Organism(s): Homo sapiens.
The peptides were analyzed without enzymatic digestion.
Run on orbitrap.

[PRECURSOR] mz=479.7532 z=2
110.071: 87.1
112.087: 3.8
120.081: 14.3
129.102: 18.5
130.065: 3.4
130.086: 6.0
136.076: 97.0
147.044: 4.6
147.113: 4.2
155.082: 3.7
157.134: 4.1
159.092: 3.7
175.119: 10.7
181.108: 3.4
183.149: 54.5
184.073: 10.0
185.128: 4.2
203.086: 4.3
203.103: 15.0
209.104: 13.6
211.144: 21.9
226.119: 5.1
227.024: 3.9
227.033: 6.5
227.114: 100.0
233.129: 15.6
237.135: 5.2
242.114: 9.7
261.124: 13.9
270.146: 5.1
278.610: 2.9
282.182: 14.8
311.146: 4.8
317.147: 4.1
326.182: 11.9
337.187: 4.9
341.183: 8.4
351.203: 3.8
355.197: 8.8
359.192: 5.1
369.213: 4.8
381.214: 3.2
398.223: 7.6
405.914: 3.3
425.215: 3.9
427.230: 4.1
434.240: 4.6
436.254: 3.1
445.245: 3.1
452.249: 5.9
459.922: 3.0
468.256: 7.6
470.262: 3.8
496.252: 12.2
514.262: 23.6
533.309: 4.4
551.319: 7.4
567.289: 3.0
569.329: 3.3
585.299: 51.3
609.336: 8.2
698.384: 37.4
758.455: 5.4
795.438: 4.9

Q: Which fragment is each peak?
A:
  227.11 y2 +HA
  326.18 y3 +V
  427.23 y4 +T
  514.26 y5 +S
  585.30 y6 +A
  698.38 y7 +L
  795.44 y8 +P
  398.22 y8 2+
  261.12 b2 +YP
  445.25 b4 +LA
  209.10 y2-H2O
  496.25 y5-H2O
  567.29 y6-H2O
  233.13 a2
  157.13 LA-CO internal
  183.15 PL-CO internal
  185.13 LA internal
  211.14 PL internal
  237.14 VH internal
  282.18 PLA internal
  359.19 ASTV internal
  369.21 PLAS internal
  425.22 STVH internal
  470.26 PLAST internal
  569.33 PLASTV internal
  110.07 imm. H
  136.08 imm. Y

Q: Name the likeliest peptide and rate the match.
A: {"YPLASTVHA": 0.99}

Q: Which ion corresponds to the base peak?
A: At m/z 227.114: y2, corresponding to the last 2 residues (HA), charge 1+.

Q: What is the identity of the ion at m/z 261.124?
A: The peak at m/z 261.124 is b2: the first 2 residues (YP), charge 1+.